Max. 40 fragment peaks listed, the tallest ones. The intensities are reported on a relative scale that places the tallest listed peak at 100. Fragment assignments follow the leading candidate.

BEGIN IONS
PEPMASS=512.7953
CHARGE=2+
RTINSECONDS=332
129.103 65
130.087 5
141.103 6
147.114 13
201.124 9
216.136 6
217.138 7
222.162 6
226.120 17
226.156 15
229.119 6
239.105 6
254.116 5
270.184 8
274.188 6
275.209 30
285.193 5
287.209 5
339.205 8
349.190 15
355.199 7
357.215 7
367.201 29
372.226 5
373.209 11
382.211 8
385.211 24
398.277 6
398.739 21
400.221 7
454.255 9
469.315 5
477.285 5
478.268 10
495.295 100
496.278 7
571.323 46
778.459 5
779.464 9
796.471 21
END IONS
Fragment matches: y2+ +VR (274.188), y5+ +PAE (571.323), y7+ +PK (796.471), y7++ (398.739), b2+ +VE (229.119), y7-H2O+ (778.459), y8-H2O++ (454.255), b7-H2O++ (367.201), a2+ (201.124), EPK internal (355.199)
Rank 1: VEPKPAEVR
Probability: 90%
Calculated mass: 1023.5713 Da
Mass error: +4.6 ppm
From protein: Beta-defensin antibiotic antimicrobial defensin beta signal defensin bd-32 defb-32 (DEACI_2519, A0A8S0W8J0)
Organism: Acididesulfobacillus acetoxydans
Observed mass: 1023.576 Da
Residues the ladder does not order: V1-E2, P3-K4, P5-E7, V8-R9

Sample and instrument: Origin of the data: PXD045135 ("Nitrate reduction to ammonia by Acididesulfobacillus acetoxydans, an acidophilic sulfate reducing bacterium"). Species of origin: Acididesulfobacillus acetoxydans. Experimental condition: strain: DSM 29876; material: cells; medium: anoxic basal medium with glycerol and yeast extract; time: mid-exponential phase; treatment: sulfate as electron acceptor (20 mM sulfate). The proteins had been digested by trypsin. The measurements used Orbitrap Exploris 480 as the mass spectrometer and HCD for fragmentation.